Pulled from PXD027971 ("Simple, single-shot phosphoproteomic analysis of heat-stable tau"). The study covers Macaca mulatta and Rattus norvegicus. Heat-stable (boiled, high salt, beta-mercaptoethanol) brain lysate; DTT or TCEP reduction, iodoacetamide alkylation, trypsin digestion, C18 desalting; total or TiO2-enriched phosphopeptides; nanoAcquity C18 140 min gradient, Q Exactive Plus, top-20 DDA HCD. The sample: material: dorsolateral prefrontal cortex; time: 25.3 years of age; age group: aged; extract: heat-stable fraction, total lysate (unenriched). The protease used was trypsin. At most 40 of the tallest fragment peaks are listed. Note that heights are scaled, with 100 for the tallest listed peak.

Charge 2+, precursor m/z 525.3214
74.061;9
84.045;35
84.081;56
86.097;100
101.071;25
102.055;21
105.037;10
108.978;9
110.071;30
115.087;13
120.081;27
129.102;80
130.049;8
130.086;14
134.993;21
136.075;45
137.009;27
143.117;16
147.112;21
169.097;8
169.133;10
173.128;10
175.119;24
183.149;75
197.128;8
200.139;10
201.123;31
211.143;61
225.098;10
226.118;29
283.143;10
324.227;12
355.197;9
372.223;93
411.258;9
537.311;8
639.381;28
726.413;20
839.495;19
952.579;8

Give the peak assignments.
84.045 = imm Q-NH3, 84.081 = imm K-NH3, 86.097 = imm L/I, 101.071 = imm Q, 129.102 = y1-H2O, 130.086 = y1-NH3, 147.112 = y1, 169.097 = internal-PA, 169.133 = internal-VP-CO, 173.128 = internal-LS-CO, 183.149 = a2, 197.128 = internal-VP, 201.123 = internal-LS, 211.143 = b2, 226.118 = internal-PQ, 324.227 = b3, 355.197 = y3-NH3, 372.223 = y3, 411.258 = b4, 639.381 = y6, 726.413 = y7, 839.495 = y8, 952.579 = y9

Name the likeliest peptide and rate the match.
1. PLLSPAVPQK: almost certain

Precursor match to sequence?
The theoretical m/z is 525.3213, which gives an error of +0.2 ppm.